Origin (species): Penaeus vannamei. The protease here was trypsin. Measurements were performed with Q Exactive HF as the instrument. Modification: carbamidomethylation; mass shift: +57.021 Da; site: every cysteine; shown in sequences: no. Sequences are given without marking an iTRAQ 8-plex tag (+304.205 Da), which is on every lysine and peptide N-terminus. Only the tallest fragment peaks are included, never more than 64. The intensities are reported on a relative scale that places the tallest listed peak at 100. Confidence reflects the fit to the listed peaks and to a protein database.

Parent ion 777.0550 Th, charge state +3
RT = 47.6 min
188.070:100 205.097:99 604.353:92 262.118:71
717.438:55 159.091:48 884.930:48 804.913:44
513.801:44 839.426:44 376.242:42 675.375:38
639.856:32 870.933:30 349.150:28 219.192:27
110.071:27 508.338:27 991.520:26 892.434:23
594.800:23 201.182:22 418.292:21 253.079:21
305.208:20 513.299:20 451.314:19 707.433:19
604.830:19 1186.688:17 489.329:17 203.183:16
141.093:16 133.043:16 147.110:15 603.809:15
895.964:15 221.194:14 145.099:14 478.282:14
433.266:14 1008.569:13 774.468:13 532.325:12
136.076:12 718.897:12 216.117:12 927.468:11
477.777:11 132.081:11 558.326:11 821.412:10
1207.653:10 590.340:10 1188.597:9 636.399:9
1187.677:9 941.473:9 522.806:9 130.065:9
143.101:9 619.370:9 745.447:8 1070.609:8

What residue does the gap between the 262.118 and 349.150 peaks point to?
Measured gap 87.032 versus residue mass 87.032: a match to serine (S).

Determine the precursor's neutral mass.
That works out to 2328.143 Da: (m/z − 1.00728) × 3.

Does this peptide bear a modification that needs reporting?
No, there is none to report.

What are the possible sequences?
  AIDIPAQGHAASGDCIVSGW (99%)

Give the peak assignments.
205.10,y1+
604.35,b3+
262.12,y2+
717.44,b4+
159.09,Imm-W
884.93,b15++
804.91,b14++
376.24,b1+
675.38,b11++
639.86,b10++
349.15,y3+
110.07,Imm-H
489.33,b2+
133.04,Imm-C(cam)
718.90,b12++
1207.65,b9+
941.47,b16++
1070.61,b8+